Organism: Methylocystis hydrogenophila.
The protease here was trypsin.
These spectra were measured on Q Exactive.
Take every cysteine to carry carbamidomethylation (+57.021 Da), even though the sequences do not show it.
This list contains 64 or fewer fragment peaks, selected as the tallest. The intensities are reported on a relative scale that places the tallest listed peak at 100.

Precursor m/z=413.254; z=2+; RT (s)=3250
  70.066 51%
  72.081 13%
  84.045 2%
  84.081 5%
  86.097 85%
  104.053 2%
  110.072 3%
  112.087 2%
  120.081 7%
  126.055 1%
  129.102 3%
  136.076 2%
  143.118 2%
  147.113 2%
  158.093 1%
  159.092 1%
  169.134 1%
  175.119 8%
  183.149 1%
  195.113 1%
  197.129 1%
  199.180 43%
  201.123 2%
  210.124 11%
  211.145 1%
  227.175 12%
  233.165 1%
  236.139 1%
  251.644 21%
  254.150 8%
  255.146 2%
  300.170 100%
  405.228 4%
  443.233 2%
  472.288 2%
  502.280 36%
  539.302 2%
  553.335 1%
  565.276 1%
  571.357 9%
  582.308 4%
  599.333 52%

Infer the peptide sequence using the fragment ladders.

The precursor m/z of 413.254 at charge 2+ translates to a neutral mass of 824.493 Da.

The y ions, taken from the C-terminus, build up from water plus a proton (19.018):
y1 175.119: +156.101 = R
y3 405.228: +230.109 = possibly E + T, or M + V
y4 502.280: +97.052 = P
y5 599.333: +97.053 = P
End of the y ladder to MH+: 226.17 = tentatively L/I + L/I

Sequence with mass gaps: (226.17 Da)PP(230.109 Da)R.

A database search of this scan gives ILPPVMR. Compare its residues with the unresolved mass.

- IL: calculated 226.168, observed 226.17
- VM: calculated 230.109, observed 230.109
Calculated mass 824.494 Da; observed 824.493 Da.

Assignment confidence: high, 90%
Ion assignments: 175.12: y1 | 405.23: y3 | 502.28: y4 | 251.64: y4++ | 599.33: y5 | 300.17: y5++ | 227.18: b2 | 158.09: y1-NH3 | 582.31: y5-NH3 | 199.18: a2 | 169.13: internal-PV-CO | 183.15: internal-LP-CO | 195.11: internal-PP | 197.13: internal-PV | 211.15: internal-LP | 70.07: Imm-P | 72.08: Imm-V | 86.10: Imm-L/I | 104.05: Imm-M | 112.09: Imm-R-NH3